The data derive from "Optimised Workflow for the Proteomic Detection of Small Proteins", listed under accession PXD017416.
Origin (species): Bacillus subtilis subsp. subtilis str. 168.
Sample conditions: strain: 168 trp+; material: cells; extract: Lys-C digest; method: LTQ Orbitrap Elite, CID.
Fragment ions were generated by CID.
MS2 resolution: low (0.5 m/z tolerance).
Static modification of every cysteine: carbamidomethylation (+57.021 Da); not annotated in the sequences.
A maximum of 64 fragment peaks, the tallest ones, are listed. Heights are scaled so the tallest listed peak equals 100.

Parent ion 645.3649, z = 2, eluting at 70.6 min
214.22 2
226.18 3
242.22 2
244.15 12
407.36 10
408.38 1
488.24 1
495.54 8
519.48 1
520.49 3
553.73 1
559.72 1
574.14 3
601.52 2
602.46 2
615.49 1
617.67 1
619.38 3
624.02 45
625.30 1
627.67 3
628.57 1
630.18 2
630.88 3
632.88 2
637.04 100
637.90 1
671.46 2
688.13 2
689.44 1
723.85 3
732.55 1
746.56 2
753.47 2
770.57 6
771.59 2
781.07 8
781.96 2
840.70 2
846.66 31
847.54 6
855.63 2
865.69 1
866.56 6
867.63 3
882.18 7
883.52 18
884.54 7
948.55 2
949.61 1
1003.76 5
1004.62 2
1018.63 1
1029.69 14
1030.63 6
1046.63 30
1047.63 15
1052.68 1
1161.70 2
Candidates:
#1 [Carbamyl]-GAETRLVIYPK 80%
#2 another sequence or form 20%
Matched peaks:
  226.18 y2-H2O
  244.15 y2
  407.36 y3
  408.38 y3 M+1
  495.54 y8^2
  520.49 y4
  619.38 y5
  753.47 b7-NH3
  770.57 b7
  771.59 b7 M+1
  866.56 b8-NH3
  867.63 b8-NH3 M+1
  883.52 b8
  884.54 b8 M+1
  1029.69 b9-NH3
  1030.63 b9-NH3 M+1
  1046.63 b9
  1047.63 b9 M+1